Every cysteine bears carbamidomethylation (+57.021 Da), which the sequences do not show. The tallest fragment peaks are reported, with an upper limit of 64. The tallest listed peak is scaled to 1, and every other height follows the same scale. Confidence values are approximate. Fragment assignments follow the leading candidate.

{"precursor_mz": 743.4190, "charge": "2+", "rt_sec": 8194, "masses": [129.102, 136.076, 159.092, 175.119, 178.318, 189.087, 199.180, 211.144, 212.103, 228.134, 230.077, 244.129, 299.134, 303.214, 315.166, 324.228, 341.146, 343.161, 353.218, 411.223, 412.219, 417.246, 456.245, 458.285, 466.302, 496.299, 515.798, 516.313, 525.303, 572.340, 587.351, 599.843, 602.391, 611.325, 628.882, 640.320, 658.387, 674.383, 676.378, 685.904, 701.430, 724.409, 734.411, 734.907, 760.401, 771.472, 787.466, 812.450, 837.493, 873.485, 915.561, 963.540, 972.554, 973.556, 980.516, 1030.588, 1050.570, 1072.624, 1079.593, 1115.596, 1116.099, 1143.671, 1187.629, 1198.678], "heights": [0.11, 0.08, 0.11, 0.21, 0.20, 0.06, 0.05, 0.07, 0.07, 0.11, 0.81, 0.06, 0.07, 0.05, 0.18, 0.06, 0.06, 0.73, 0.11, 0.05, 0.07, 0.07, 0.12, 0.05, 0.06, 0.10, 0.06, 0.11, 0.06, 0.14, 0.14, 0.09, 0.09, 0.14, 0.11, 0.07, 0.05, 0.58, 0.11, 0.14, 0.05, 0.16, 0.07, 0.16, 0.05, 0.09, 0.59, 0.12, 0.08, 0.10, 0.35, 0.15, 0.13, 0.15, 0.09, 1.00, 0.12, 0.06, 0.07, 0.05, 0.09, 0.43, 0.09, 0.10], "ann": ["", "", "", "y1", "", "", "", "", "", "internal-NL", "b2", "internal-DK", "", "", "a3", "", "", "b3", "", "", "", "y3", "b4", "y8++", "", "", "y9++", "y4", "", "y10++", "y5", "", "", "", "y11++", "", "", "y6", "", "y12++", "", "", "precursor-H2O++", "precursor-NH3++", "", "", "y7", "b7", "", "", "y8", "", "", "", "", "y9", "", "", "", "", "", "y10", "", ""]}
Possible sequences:
  DNLIDKLSAVLER | 99%
Modifications: none
Elemental formula: C64H112N18O22
Calculated mass: 1484.8199 Da
Explained intensity: 63%
Backbone bonds with an ion: 11 of 12
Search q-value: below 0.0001
Another precursor seems to contribute: SEPNSLLPENLNDNKIINQLIDLHAR, charge 4, m/z 743.40; its peaks: 496.299 y4, 611.325 y5, 724.409 y6, 837.493 y7, 1079.593 y9

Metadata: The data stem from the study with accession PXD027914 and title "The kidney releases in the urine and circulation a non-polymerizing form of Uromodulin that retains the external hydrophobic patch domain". Recorded for this sample: organism: Homo sapiens; method: Orbitrap Fusion Lumos, trypsin digest, EThcD. Enzyme used for proteolysis: trypsin. The experiment used HCD for fragmentation.